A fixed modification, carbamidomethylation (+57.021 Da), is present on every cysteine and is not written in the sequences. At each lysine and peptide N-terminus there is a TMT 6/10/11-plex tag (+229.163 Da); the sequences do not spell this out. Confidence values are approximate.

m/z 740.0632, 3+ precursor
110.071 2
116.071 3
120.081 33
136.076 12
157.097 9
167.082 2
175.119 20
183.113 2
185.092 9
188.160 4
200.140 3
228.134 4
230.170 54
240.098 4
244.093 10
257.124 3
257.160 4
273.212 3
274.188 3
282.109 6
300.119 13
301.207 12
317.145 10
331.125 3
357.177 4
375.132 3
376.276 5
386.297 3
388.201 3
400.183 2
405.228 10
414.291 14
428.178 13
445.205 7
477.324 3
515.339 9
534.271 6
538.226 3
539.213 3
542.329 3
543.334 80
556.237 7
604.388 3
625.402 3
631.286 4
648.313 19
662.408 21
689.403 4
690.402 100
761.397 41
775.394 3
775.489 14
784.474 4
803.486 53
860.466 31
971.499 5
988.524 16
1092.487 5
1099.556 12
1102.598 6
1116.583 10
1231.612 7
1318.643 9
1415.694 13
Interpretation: ALEFIPSDQQVINEMVR
Probability: 99%
Competing matches: none close
Molecular formula: C95[13C]4H161N24[15N]O30S; Monoisotopic mass: 2217.1666 Da; Error: +0.5 ppm; Matched intensity: 89%; Cleavages seen: 16 of 16; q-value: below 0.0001; Protein: Isoform 2 of Pumilio homolog 1 (PUM1, Q14671-2); Position in protein: 915-931; Observed mass: 2217.168 Da; Residues the ladder does not order: none
Fragment matches: y1 = 175.119 | y2 = 274.188 | y3 = 405.228 | y4 = 534.271 | y5 = 648.313 | y6 = 761.397 | y7 = 860.466 | y8 = 988.524 | y9 = 1116.583 | y10 = 1231.612 | y11 = 1318.643 | y12 = 1415.694 | b1 = 301.207 | b2 = 414.291 | b3 = 543.334 | b4 = 690.402 | b5 = 803.486 | b8 = 1102.598 | y2-NH3 = 257.160 | y3-NH3 = 388.201 | y5-NH3 = 631.286 | y8-NH3 = 971.499 | y9-NH3 = 1099.556 | a1 = 273.212 | a2 = 386.297 | a3 = 515.339 | a4 = 662.408 | a5 = 775.489 | int(PS-CO) = 157.097 | int(PS-H2O) = 167.082 | int(PS) = 185.092 | int(QV-CO) = 200.140 | int(QV) = 228.134 | int(DQ) = 244.093 | int(QQ) = 257.124 | int(PSD-H2O) = 282.109 | int(PSD) = 300.119 | int(SDQ) = 331.125 | int(INE) = 357.177 | int(NEM) = 375.132 | int(PSDQ) = 428.178 | int(PSDQQ) = 556.237 | imm(F) = 120.081 | cleaved tag = 230.170

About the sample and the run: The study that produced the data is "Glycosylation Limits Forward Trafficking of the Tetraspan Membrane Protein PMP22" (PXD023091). Species of origin: Homo sapiens. The sample: strain: HEK293; material: cell lysate; treatment: anti-myc co-immunoprecipitation (PMP22 bait); extract: anti-myc immunoprecipitate; method: TMT 6-plex, MudPIT LC-MS/MS. The protein sample was treated with trypsin for digestion. Ions fragmented via HCD.